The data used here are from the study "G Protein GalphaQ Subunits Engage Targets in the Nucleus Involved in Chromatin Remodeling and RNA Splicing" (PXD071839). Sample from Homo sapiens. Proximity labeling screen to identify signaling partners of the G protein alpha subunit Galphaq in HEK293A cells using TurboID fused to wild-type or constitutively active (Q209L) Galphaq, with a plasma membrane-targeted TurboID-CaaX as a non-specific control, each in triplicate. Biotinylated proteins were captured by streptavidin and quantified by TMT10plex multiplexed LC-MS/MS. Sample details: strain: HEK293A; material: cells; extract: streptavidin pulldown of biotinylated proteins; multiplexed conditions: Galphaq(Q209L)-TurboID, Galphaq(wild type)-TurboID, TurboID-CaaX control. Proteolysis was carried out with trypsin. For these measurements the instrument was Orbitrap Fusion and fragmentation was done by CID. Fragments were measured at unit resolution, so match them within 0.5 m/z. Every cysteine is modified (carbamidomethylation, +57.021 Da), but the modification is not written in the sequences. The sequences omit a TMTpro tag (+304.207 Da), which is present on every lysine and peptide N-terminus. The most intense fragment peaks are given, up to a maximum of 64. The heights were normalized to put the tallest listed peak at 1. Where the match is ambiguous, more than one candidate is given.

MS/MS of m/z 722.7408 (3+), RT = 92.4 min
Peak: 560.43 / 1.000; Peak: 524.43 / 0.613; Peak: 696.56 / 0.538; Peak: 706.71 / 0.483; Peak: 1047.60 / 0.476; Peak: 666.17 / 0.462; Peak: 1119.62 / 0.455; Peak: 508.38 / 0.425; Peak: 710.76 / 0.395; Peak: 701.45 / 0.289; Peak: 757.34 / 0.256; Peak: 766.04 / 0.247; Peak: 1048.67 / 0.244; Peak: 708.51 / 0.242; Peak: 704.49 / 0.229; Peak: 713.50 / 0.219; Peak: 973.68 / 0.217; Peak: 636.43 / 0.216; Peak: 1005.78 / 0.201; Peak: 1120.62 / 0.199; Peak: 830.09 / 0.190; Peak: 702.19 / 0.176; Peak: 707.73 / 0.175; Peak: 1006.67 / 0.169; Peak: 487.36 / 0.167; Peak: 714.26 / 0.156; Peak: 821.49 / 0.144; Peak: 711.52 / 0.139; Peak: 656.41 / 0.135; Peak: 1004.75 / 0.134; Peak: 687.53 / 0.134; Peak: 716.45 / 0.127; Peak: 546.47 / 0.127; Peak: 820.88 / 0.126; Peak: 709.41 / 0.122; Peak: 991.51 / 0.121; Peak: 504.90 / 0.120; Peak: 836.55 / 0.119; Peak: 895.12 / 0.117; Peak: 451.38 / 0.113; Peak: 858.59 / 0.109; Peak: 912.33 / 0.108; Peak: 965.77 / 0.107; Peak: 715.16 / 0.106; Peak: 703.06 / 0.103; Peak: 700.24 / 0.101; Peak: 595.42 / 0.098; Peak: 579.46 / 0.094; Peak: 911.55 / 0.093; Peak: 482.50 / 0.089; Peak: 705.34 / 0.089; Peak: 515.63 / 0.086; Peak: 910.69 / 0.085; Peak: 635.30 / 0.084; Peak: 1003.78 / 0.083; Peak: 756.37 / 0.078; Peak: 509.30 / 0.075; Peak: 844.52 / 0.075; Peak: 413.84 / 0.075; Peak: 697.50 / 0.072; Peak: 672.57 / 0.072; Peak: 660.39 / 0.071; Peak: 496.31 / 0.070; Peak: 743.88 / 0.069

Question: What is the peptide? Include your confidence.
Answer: TLHSTFQPNISQGK [0.99]

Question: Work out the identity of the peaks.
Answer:
451.38 → y1
496.31 → b6++
508.38 → y2
509.30 → y2 iso1
524.43 → y7++
560.43 → b7++
636.43 → y3
656.41 → b3
666.17 → b9++
756.37 → y11++
766.04 → b11++
830.09 → b12++
836.55 → y5
844.52 → b5
858.59 → b13++
991.51 → b6
1047.60 → y7
1048.67 → y7 iso1
1119.62 → b7
1120.62 → b7 iso1

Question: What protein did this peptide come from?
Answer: Myoferlin (MYOF, Q9NZM1), residues 1746 to 1759.

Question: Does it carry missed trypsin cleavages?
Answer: The peptide contains none.